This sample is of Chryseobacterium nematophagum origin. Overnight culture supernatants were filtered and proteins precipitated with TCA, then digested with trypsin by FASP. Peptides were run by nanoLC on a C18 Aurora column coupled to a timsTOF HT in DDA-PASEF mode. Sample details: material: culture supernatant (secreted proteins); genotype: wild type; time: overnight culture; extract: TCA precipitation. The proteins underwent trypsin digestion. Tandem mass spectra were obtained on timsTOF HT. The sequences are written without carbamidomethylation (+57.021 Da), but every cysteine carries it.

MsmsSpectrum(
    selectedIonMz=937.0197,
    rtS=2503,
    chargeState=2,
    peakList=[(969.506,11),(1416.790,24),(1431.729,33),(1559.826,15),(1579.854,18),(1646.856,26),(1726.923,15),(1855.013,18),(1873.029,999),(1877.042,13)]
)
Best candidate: ILSKPEHVGNVLEYFK (good, 90%)
Modified residues: none | Chemical formula: C88H137N21O24 | Precursor error: +5.5 ppm | Intensity explained: 97% | Bonds covered: 7 of 15 | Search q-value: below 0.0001 | Residues whose order the peaks leave open: P5-V8, G9-E13
Fragment ions:
* 969.506 = y8
* 1416.790 = b13
* 1431.729 = y12
* 1559.826 = y13
* 1579.854 = b14
* 1646.856 = y14
* 1726.923 = b15
* 1873.029 = parent